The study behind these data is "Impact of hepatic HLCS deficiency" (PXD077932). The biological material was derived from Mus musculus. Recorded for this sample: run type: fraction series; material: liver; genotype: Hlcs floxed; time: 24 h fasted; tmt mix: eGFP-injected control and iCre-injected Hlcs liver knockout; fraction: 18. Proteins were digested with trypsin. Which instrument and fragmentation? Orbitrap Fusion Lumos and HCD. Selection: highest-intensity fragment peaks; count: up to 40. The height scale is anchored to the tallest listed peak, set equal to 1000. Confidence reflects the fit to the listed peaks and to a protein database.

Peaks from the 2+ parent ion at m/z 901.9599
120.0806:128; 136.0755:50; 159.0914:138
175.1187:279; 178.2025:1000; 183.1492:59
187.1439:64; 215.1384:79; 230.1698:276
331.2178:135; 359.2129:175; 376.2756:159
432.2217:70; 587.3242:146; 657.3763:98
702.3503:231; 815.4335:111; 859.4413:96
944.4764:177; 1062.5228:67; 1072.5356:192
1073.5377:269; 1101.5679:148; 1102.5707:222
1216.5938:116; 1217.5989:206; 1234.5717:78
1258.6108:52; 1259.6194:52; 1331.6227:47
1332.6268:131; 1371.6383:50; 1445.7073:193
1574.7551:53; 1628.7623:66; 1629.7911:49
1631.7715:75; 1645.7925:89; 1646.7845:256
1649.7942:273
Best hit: (tmt)-ELDDLEQWIQER
Confidence: very strong
Formula: C76[13C]4H124N19[15N]O27 | Matched intensity: 40% | Bond coverage: 10 of 11 | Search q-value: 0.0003
Annotated peaks: imm W 159.0914; y1+ 175.1187; intact tag 230.1698; a1+ 331.2178; b1+ 359.2129; y3+ 432.2217; b3+ 587.3242; b4+ 702.3503; b5+ 815.4335; y6+ 859.4413; b6+ 944.4764; b7+ 1072.5356; y8+ 1101.5679; y9+ 1216.5938; b8+ 1258.6108; b8+ 13C 1259.6194; y10+ 1331.6227